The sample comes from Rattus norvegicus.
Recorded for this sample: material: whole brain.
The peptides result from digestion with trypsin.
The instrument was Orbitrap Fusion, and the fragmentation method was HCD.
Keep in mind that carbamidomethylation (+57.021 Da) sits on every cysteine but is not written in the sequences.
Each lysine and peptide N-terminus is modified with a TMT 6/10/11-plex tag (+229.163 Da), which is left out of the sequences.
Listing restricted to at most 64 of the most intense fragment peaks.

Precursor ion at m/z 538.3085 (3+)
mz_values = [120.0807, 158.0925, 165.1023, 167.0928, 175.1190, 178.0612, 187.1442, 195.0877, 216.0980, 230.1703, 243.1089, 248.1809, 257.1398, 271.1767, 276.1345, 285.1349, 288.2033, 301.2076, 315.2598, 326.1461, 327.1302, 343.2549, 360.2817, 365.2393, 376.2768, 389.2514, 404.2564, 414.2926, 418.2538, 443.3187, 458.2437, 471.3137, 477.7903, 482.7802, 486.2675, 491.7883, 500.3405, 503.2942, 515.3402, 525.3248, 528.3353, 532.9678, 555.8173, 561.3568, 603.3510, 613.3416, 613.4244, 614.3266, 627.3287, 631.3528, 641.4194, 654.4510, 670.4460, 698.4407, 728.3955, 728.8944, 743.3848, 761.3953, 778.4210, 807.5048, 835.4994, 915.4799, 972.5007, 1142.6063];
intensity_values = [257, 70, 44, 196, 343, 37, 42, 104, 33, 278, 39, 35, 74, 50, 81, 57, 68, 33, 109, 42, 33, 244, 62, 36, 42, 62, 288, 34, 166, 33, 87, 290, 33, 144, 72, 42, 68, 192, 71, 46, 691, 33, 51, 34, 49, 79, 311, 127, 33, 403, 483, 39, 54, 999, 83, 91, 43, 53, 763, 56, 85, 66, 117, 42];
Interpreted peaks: y1 +R = 175.12, y2 +I = 288.20, y3 +T = 389.25, y4 +N = 503.29, y5 +Q = 631.35, y6 +F = 778.42, y7 +H = 915.48, y7(2+) = 458.24, y8 +G = 972.50, y10 +GL = 1142.61, b1 +L = 343.25, b2 +Q = 471.31, b3 +G = 528.34, b4 +L = 641.42, b5 +G = 698.44, b6 +H = 835.50, b6(2+) = 418.25, b7(2+) +F = 491.79, b8(2+) +Q = 555.82, y1-NH3 = 158.09, y2-NH3 = 271.18, y4-NH3 = 486.27, y5-H2O = 613.34, y5-NH3 = 614.33, y6-NH3 = 761.40, y11-NH3(2+) = 627.33, b7-H2O(2+) = 482.78, a1 = 315.26, a2 = 443.32, a3 = 500.34, a4 = 613.42, a5 = 670.45, a6 = 807.50, internal GH-CO = 167.09, internal GH = 195.09, internal NT = 216.10, internal QN = 243.11, internal HF-CO = 257.14, internal FQ = 276.13, internal HF = 285.13, imm. F = 120.08, cleaved tag = 230.17
Candidates:
  LQGLGHFQNTIR (prob. 0.99)
Modified residues: only the fixed ones
Molecular formula: C69[13C]4H118N21[15N]O19
Monoisotopic mass: 1611.9048 Da
Error: -0.7 ppm
Explained intensity: 86%
Cleavages seen: 11 of 11
Order not shown by the fragments: none